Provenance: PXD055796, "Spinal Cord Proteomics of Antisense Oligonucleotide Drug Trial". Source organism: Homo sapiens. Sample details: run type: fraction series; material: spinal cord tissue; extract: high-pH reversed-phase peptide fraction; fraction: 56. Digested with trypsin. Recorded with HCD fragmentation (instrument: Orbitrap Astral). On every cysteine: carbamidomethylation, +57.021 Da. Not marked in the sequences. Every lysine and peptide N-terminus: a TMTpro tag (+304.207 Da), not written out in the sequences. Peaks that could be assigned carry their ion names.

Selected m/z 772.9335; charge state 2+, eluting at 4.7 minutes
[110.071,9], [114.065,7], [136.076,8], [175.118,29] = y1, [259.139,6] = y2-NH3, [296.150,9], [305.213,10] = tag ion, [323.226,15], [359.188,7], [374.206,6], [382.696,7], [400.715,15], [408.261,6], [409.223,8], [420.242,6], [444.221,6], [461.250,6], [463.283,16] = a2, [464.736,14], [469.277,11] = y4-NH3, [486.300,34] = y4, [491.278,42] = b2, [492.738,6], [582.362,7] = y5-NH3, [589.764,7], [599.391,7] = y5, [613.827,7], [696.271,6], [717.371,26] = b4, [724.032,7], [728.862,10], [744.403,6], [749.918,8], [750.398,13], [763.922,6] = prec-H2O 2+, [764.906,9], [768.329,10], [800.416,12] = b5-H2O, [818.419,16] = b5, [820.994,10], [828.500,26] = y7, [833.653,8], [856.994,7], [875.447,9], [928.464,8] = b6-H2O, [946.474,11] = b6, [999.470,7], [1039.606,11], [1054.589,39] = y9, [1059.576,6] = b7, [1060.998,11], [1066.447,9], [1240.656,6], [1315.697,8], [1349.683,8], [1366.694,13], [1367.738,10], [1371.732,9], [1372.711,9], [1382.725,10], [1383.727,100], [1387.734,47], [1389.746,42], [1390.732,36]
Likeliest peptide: GEPETQLPLTR
Estimated probability: 0.99
Mods: only the fixed ones
Elemental formula: C61[13C]7H114N16[15N]2O22
Calculated monoisotopic mass: 1543.8531 Da
Precursor error: -0.4 ppm
Explained intensity: 35%
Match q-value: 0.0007
Source protein: Protein CLEC16A (CLEC16A, Q2KHT3)
Residues: 682-692
Organism: Homo sapiens
Precursor neutral mass: 1543.852 Da